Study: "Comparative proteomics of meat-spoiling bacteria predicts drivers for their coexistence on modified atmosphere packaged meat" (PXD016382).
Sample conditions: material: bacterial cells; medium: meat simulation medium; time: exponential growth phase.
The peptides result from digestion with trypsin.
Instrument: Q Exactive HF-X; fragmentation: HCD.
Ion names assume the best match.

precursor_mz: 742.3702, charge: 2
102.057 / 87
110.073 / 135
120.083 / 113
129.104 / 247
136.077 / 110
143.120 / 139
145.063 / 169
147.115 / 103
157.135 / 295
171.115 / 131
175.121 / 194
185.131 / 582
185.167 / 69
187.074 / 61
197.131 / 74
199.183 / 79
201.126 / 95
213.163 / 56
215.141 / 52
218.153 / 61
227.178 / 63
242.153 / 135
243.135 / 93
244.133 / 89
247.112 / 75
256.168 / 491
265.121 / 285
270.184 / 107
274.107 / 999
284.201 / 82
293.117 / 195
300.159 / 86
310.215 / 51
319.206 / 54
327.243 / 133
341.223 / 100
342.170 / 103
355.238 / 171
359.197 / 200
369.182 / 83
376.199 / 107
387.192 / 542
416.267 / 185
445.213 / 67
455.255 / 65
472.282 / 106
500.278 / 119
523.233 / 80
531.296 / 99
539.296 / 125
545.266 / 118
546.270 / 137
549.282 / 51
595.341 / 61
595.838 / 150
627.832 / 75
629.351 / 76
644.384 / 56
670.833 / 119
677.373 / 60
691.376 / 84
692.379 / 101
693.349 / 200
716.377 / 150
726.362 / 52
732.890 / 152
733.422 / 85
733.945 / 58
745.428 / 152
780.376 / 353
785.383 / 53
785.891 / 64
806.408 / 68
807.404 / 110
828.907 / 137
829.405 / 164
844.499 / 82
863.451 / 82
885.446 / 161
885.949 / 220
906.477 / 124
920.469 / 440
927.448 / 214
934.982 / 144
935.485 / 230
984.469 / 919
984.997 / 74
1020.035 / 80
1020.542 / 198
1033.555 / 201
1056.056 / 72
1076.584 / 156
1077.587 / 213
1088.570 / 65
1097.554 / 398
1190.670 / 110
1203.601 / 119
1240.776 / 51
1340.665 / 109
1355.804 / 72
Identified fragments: 175.121 is y1 | 376.199 is y4 | 523.233 is y5 | 693.349 is y7 | 780.376 is y8 | 927.448 is y9 | 984.469 is y10 | 1097.554 is y11 | 549.282 is y11(2+) | 145.063 is b2 | 274.107 is b3 | 387.192 is b4 | 500.278 is b5 | 716.377 is y8-CH4SO | 863.451 is y9-CH4SO | 920.469 is y10-CH4SO | 1033.555 is y11-CH4SO | 369.182 is b4-H2O | 359.197 is a4 | 472.282 is a5 | 284.201 is ILG internal | 300.159 is GEI internal | 102.057 is imm E | 120.083 is imm F
Best hit: SGEILGFSGLM(ox)GSGR
Probability: 0.90
Monoisotopic mass: 1482.7137 Da; Matched intensity: 39%; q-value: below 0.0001; Order not shown by the fragments: S1-G2, G9-L10, G12-G14
Probable second peptide in the scan: IAAVVLSTQHDEDVTLDQLR, charge 3, m/z 741.74; its peaks: 185.131 is b2 | 256.168 is b3 | 355.238 is b4 | 416.267 is y3 | 531.296 is y4 | 644.384 is y5 | 745.428 is y6 | 844.499 is y7 | 1088.570 is y9 | 1203.601 is y10 | 1340.665 is y11